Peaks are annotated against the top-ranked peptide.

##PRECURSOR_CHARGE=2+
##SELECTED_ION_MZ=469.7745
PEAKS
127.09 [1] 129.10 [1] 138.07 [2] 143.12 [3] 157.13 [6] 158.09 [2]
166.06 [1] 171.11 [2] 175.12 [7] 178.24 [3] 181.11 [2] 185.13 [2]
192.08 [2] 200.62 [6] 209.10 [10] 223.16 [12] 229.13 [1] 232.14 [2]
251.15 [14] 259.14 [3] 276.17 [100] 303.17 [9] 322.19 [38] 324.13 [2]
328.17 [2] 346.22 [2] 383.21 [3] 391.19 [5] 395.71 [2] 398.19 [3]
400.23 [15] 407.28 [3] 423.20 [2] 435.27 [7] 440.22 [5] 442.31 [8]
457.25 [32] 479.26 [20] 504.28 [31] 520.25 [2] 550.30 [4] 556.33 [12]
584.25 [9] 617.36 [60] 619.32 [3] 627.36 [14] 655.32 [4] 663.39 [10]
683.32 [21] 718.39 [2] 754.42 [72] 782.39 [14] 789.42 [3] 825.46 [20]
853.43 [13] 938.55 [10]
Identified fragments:
ion	m/z
a2	157.13
y1-NH3	158.09
y1	175.12
int(AH-CO)	181.11
b2	185.13
int(AH)	209.10
int(HL-CO)	223.16
int(HL)	251.15
y2-NH3	259.14
y2	276.17
b3	322.19
y3	391.19
a4	407.28
b4	435.27
int(HLLD)	479.26
y4	504.28
y5	617.36
b6	663.39
y6	754.42
y7	825.46
Ranked matches:
1. LAHLLDTR (prob. 99%)
PTMs: none; Theoretical neutral mass: 937.5345 Da; Error: -0.1 ppm; Cleavages seen: 7 of 7; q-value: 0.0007; Precursor neutral mass: 937.534 Da

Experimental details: Species listed for the study: Spodoptera frugiperda and Trichoplusia ni. Sample details: strain: High Five; material: cells; extract: tryptic peptides, high pH reversed-phase prefractionated; method: MaxQuant Andromeda peak list, HCD FTMS. enzyme=trypsin. Fragments with a clear isotope pattern were recalculated as singly charged ions.